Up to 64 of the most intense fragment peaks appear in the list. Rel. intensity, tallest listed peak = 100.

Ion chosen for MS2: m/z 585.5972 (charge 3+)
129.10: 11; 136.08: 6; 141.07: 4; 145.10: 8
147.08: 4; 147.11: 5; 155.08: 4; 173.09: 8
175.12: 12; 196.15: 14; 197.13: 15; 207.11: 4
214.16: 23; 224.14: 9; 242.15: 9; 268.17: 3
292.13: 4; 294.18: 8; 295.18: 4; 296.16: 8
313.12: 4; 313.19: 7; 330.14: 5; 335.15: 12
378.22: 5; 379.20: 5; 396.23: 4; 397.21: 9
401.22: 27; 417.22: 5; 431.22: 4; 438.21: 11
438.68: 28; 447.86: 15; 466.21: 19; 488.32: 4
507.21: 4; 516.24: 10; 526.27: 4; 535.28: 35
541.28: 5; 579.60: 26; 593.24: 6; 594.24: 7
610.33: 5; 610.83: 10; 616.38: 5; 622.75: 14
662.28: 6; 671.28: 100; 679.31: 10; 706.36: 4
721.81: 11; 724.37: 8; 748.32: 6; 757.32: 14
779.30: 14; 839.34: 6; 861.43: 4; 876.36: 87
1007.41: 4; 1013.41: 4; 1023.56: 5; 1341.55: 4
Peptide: QLATPGSSHPGEEEC[Carbamidomethyl]R, probability 99%
Chemical formula: C70H111N23O28S; Precursor mass error: +0.5 ppm; Matched intensity: 65%; Bonds covered: 11 of 15; From protein: Histone-lysine N-methyltransferase SETD5 (SETD5, Q9C0A6); Protein positions: 867-882; Species: Homo sapiens; Termini: one end was not made by the enzyme; Order not fixed by the main ion series: Q1-L2, G11-E12
Fragment matches:
145.10,internal AT-CO
155.08,internal PG
173.09,internal AT
175.12,y1
214.16,a2
224.14,b2-H2O
242.15,b2
295.18,b3-H2O
296.16,b3-NH3
313.19,b3
335.15,y2
396.23,b4-H2O
397.21,b4-NH3
431.22,b9-H2O++
438.68,y7++
466.21,internal PGSSH
507.21,y8++
579.60,p-H2O+++
593.24,y4
594.24,y10++
622.75,y11++
662.28,y12-H2O++
671.28,y12++
721.81,y13++
724.37,b8-H2O
748.32,y14-H2O++
757.32,y14++
779.30,y6
861.43,b9-H2O
876.36,y7
1013.41,y8
1341.55,y12

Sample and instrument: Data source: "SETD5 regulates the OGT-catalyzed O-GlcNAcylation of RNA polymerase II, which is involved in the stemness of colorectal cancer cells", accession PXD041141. Taxonomy: Homo sapiens. Sample conditions: strain: HEK293T; material: cells, anti-FLAG immunoprecipitate (SETD5 gel band); genotype: Flag-SETD5 and OGT overexpression; treatment: Thiamet-G (OGA inhibitor); extract: anti-FLAG immunoprecipitation, in-gel tryptic digest. The proteins underwent trypsin digestion. Note that the data were acquired on Orbitrap Fusion Lumos with HCD fragmentation.